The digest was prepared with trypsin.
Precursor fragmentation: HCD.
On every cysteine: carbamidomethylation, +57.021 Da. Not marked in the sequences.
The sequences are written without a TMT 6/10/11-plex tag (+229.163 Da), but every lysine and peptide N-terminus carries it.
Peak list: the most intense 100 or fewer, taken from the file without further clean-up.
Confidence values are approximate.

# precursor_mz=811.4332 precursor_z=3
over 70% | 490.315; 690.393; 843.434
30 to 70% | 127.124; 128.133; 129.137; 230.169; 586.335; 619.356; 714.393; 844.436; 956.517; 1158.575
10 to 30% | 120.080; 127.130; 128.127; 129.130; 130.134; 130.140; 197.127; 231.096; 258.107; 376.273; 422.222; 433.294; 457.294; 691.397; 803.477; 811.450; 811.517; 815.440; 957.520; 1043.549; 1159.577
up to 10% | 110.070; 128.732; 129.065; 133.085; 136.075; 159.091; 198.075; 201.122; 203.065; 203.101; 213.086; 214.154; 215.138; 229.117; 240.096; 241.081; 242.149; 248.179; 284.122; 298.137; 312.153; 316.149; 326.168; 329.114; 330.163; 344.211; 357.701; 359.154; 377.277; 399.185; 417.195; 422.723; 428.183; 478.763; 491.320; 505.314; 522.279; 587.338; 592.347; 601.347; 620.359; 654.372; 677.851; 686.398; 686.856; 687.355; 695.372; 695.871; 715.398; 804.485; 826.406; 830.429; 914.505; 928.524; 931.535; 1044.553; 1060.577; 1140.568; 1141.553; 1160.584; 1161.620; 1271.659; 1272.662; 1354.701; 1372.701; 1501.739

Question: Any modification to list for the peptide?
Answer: Yes, deamidation on Q3.

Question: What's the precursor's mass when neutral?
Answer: First m/z − 1.00728, then × 3: 2431.278 Da.

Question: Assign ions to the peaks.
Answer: reporter 127.124, reporter 127.130, reporter 128.127, reporter 128.133, reporter 129.130, reporter 129.137, reporter 130.134, reporter 130.140, internal LT-H2O 197.127, internal IS 201.122, internal SD 203.065, internal TE-CO 203.101, internal TE-H2O 213.086, internal QI-CO 214.154, internal LT 215.138, internal DL 229.117, tag ion 230.169, internal TE 231.096, internal QI 242.149, internal Q[Deamidated]Q 258.107, internal ISD-H2O 298.137, internal EIS-H2O 312.153, internal ISD 316.149, internal EIS 330.163, b1 344.211, internal TEQ 359.154, y1 376.273, y1 13C 377.277, internal SDLT 417.195, y2 433.294, b2 457.294, y3 490.315, y3 13C 491.320, y8-NH3^2+ 522.279, b3 586.335, b3 13C 587.338, y4-H2O 601.347, y4 619.356, y4 13C 620.359, a4 686.398, y11-NH3^2+ 686.856, y11-NH3^2+ 13C 687.355, y5 690.393, y5 13C 691.397, y11^2+ 695.372, y11^2+ 13C 695.871, b4 714.393, b4 13C 715.398, y6 803.477, y6 13C 804.485, a5 815.440, b5-NH3 826.406, b5 843.434, b5 13C 844.436, y7-NH3 914.505, a6 928.524, y7 931.535, b6 956.517, b6 13C 957.520, b7 1043.549, b7 13C 1044.553, y8 1060.577, b8-H2O 1140.568, b8-NH3 1141.553, b8 1158.575, b8 13C 1159.577, b8 13C2 1160.584, y9 1161.620, b9 1271.659, b9 13C 1272.662, b10-H2O 1354.701, b10 1372.701, b11 1501.739

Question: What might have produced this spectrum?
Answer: NLQ[Deamidated]QEISDLTEQIAEGGK (confident, 98%)

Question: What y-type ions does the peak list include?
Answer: y1, y2, y3, y4, y5, y6, y7, y8, y9 and y11.

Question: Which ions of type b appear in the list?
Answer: b1, b2, b3, b4, b5, b6, b7, b8, b9, b10 and b11.

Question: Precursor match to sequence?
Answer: The calculated value is m/z 811.4355, and the resulting error is -2.9 ppm.

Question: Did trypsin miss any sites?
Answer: Missed cleavages: none.